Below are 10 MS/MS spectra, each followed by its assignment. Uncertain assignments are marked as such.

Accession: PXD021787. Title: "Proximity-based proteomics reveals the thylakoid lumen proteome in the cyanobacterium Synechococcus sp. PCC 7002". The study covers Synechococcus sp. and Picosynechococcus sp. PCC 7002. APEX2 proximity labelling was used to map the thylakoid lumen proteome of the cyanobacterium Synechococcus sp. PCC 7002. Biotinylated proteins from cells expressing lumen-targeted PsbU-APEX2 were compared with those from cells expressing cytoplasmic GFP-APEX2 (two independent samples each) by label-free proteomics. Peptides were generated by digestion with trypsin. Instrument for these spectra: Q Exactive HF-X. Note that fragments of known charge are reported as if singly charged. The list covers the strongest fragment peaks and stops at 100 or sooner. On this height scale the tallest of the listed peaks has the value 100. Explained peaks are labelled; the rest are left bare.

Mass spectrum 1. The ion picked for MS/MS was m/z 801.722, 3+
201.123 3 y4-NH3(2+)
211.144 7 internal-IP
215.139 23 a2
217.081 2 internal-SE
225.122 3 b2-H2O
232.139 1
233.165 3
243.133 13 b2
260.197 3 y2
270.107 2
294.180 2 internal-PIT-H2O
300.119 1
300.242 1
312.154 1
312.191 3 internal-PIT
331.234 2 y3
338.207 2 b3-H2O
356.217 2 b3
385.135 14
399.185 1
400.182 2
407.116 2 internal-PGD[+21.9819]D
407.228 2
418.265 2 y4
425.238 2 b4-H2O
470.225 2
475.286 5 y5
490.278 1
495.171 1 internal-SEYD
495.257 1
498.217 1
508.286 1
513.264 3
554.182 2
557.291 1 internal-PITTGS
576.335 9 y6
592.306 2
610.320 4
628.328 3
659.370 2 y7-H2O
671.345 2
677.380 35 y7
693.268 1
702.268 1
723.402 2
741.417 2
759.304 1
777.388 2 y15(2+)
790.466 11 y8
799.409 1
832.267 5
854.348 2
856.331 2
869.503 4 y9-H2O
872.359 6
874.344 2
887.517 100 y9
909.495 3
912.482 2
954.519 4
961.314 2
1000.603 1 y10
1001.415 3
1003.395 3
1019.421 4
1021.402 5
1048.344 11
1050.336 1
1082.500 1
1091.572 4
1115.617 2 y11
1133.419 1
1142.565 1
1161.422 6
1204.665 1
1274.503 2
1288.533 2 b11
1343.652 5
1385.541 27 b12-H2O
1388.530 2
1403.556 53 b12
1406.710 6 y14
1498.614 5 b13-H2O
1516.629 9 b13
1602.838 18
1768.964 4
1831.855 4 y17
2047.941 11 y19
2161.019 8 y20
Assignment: ELLSEYDFPGDDIPITTGSALK with a sodium ion in place of a proton (+21.982 Da) (unlocalised)
Estimated probability: 0.90
Alternative assignments: none found

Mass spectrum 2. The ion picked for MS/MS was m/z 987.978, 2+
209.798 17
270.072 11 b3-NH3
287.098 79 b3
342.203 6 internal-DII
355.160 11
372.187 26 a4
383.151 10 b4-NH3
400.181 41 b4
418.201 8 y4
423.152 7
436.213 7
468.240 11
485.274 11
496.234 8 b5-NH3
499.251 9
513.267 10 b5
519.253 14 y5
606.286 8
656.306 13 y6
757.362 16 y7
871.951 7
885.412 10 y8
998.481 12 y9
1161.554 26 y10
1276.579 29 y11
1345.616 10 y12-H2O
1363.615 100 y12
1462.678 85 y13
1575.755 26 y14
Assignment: GNDIIVSDYLQTHTAGDR
Estimated probability: 0.99
Alternative assignments: none found

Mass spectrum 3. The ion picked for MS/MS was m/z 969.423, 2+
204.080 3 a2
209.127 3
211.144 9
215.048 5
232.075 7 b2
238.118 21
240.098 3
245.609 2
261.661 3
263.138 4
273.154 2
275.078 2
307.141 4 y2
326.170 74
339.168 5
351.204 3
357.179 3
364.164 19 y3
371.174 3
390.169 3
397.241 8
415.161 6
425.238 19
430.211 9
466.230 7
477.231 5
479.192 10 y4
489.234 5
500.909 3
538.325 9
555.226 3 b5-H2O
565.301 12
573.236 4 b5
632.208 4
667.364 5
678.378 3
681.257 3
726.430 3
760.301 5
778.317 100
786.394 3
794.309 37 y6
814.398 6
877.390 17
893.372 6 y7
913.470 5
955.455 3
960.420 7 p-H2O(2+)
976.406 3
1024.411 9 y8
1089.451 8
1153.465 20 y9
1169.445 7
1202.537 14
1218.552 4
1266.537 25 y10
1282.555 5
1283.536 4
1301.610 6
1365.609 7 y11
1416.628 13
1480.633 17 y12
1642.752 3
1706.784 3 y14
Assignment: AC[+57.0215]P[+15.9949]LDVLEMVPW[+31.9898]DGC[+57.0215]K
Estimated probability: 0.90
Alternative assignments: none found

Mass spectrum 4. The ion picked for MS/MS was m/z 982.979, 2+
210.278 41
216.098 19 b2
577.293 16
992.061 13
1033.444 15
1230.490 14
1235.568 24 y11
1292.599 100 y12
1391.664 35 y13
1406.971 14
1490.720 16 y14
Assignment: NTTSAVVGPSGVNEGW[+15.9949]AFR
Estimated probability: 0.35
Alternative assignments: NTTSAVVGP[+15.9949]SGVNEGWAFR (confidence 0.05)

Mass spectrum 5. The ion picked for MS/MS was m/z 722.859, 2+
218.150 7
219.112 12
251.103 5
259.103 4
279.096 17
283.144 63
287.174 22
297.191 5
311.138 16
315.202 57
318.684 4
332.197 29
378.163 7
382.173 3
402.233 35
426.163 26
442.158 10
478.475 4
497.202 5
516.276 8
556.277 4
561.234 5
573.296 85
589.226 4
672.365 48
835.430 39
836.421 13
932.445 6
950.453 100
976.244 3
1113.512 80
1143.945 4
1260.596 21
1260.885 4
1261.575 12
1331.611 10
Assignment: none found

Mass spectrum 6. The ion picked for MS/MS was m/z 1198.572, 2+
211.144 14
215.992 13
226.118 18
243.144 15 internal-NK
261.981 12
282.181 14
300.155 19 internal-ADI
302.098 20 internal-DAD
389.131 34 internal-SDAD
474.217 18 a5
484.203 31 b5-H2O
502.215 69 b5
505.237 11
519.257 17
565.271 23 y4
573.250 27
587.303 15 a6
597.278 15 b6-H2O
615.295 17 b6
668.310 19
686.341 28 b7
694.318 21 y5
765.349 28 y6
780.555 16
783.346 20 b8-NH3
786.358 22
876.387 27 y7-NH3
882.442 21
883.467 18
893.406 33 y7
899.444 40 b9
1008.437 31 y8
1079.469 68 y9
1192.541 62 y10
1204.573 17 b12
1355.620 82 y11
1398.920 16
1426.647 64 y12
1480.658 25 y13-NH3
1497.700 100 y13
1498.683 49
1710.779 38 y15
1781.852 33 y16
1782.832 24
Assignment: LSDADIANVAAYIADQAENNKW[+3.9949]
Estimated probability: 0.85
Alternative assignments: none found

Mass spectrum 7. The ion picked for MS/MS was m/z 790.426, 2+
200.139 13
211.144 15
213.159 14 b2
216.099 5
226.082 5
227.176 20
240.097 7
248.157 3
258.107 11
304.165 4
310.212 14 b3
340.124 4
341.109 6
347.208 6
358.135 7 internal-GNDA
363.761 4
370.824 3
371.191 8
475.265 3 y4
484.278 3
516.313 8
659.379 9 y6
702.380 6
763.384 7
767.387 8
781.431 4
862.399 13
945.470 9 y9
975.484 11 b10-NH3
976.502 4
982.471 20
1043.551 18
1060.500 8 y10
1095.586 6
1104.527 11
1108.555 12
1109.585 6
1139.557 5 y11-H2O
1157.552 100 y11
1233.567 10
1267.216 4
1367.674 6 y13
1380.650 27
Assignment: VLPIPN[+0.9840]GNDAISNVR
Estimated probability: 0.99
Alternative assignments: none found

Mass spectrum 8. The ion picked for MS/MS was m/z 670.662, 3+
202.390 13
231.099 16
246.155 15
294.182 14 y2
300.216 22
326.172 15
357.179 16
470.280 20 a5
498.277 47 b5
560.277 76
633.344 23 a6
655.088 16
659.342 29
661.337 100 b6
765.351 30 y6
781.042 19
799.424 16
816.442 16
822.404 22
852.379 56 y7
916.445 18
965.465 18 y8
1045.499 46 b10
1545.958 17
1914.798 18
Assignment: GRGQVYPTGELSNNN[+0.9840]QFK
Estimated probability: 0.30
Alternative assignments: GRGQVYPTGELSN[+0.9840]NNQFK (confidence 0.25); GRGQVYPTGELSNN[+0.9840]NQFK (confidence 0.25)

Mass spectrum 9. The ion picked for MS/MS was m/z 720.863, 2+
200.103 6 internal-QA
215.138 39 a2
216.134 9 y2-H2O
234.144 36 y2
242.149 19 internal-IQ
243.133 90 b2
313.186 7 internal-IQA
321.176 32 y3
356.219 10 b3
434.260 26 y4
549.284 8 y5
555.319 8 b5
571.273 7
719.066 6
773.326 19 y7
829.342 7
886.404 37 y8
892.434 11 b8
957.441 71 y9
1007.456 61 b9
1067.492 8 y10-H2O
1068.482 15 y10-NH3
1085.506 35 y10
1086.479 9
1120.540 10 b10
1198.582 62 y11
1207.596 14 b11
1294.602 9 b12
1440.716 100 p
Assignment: LEIQAISDDISSK and a sodium ion in place of a proton (+21.982 Da), position not fixed by the fragments
Estimated probability: 0.90
Alternative assignments: none found

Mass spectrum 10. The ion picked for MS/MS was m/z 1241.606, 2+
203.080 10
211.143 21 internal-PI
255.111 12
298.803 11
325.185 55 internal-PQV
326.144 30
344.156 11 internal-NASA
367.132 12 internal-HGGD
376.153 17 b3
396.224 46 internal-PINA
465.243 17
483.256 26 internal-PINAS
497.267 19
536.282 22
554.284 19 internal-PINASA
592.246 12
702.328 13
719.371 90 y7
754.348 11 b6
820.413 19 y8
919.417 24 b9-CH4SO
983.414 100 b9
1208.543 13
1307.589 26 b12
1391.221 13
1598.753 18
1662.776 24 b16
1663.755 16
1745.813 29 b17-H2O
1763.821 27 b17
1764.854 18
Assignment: M[+15.9949]DIIQHGGDPQVGNLATPINASAF
Estimated probability: 0.90
Alternative assignments: none found